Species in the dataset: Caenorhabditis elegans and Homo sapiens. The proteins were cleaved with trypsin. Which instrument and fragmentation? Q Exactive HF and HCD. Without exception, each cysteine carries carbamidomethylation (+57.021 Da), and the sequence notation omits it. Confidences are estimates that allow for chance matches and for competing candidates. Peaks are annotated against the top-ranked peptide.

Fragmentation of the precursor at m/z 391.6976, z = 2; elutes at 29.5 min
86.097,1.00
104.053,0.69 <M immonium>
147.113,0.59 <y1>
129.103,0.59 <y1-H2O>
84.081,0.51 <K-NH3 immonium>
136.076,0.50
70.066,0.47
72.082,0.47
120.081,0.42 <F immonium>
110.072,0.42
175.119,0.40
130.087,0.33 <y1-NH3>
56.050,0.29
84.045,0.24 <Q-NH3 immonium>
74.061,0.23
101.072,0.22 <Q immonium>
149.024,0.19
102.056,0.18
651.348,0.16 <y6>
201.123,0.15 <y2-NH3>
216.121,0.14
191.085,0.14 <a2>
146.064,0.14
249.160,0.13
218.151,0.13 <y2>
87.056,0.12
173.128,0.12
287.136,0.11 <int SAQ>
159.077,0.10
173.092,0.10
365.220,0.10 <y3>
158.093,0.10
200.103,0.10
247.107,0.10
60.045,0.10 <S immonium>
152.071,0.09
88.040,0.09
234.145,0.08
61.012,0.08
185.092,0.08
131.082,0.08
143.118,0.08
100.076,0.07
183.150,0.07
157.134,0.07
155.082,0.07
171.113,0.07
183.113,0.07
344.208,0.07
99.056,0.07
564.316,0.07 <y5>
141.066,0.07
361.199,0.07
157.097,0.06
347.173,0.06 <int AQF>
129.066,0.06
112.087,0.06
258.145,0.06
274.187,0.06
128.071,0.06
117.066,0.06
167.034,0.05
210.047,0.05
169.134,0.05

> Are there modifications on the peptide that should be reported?
No, none to report.

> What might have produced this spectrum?
MSAQFAK (95%)

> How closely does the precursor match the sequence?
The computed m/z is 391.6969; the error is therefore +1.8 ppm.

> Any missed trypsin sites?
None were missed.

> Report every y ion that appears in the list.
y1, y2, y3, y5 and y6.

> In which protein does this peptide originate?
Retinoid-inducible serine carboxypeptidase (CELE_Y32F6A.5, G5EDP0, Caenorhabditis elegans), residues 163 to 169.